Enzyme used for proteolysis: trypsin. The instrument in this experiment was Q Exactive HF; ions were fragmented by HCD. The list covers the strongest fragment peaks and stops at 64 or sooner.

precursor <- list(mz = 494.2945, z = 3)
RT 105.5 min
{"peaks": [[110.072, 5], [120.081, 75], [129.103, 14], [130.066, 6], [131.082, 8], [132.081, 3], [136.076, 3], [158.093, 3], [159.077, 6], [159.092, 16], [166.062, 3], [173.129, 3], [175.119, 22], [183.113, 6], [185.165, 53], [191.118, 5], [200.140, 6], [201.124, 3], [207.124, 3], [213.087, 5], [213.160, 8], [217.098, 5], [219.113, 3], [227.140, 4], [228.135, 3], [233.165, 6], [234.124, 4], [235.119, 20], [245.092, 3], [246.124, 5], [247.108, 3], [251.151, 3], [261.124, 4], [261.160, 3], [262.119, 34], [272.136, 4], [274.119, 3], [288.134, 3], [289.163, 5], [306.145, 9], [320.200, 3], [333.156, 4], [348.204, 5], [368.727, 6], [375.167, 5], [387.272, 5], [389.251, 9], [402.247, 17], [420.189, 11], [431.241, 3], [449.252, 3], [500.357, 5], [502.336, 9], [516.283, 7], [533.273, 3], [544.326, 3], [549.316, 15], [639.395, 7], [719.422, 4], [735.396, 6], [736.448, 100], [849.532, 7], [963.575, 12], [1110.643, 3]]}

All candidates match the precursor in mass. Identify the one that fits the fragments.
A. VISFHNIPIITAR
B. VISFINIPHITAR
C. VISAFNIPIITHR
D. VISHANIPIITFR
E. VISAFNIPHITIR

Which one? E, VISAFNIPHITIR.

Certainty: 0.99
Fragment annotation: 175.12 [y1], 389.25 [y3], 502.34 [y4], 639.40 [y5], 320.20 [y5++], 736.45 [y6], 368.73 [y6++], 849.53 [y7], 963.58 [y8], 1110.64 [y9], 213.16 [b2], 158.09 [y1-NH3], 719.42 [y6-NH3], 185.17 [a2], 131.08 [internal SA-CO], 159.08 [internal SA], 173.13 [internal IS-CO], 183.11 [internal IS-H2O], 191.12 [internal AF-CO], 200.14 [internal NI-CO], 201.12 [internal IS], 207.12 [internal PH-CO], 219.11 [internal AF], 228.14 [internal NI], 234.12 [internal FN-CO], 235.12 [internal PH], 251.15 [internal HI], 262.12 [internal FN], 288.13 [internal SAF-H2O], 306.15 [internal SAF], 333.16 [internal AFN], 348.20 [internal IPH], 420.19 [internal SAFN], 449.25 [internal PHIT], 110.07 [immonium H], 120.08 [immonium F]